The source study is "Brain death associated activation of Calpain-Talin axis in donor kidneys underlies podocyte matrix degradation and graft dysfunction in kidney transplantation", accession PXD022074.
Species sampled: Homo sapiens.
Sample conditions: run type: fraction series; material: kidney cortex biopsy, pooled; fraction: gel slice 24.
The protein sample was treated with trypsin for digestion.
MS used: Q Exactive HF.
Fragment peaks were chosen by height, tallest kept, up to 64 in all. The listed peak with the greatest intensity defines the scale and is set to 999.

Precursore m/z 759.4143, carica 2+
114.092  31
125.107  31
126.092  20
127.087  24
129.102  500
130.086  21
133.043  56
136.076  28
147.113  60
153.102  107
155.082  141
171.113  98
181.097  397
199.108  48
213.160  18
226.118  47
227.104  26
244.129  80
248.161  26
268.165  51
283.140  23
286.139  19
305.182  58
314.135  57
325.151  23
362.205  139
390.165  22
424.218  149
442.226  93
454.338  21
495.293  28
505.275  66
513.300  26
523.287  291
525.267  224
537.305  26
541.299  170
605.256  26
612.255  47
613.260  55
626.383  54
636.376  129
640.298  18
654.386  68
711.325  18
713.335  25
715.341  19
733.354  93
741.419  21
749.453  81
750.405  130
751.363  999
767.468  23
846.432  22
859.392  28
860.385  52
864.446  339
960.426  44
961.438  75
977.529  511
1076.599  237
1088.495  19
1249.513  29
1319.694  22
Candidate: (ac)-VGDKVLLPEYGGTK
Assignment confidence: 85%
Chemical formula: C69H112N16O22 | Explained intensity: 83% | Bonds covered: 11 of 13 | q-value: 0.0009 | Observed mass: 1516.814 Da | Stretches of unproven order: V1-G2, P8-E9
Fragment assignments: y(1) at 147.113 | y(2) at 248.161 | y(3) at 305.182 | y(4) at 362.205 | y(5) at 525.267 | y(7) at 751.363 | y(8) at 864.446 | y(9) at 977.529 | y(10) at 1076.599 | b(2) at 199.108 | b(3) at 314.135 | b(4) at 442.226 | b(5) at 541.299 | b(6) at 654.386 | b(7) at 767.468 | y(1)-H2O at 129.102 | y(1)-NH3 at 130.086 | y(7)-H2O at 733.354 | y(8)-H2O at 846.432 | b(2)-H2O at 181.097 | b(4)-H2O at 424.218 | b(5)-H2O at 523.287 | b(6)-H2O at 636.376 | b(7)-H2O at 749.453 | a(1) at 114.092 | a(2) at 171.113 | a(3) at 286.139 | a(5) at 513.300 | a(6) at 626.383 | p-H2O++ at 750.405 | int VL at 213.160 | int PE at 227.104 | int DK at 244.129 | int PEY at 390.165 | int KVLL at 454.338 | int PEYGGT at 605.256 | Y immonium at 136.076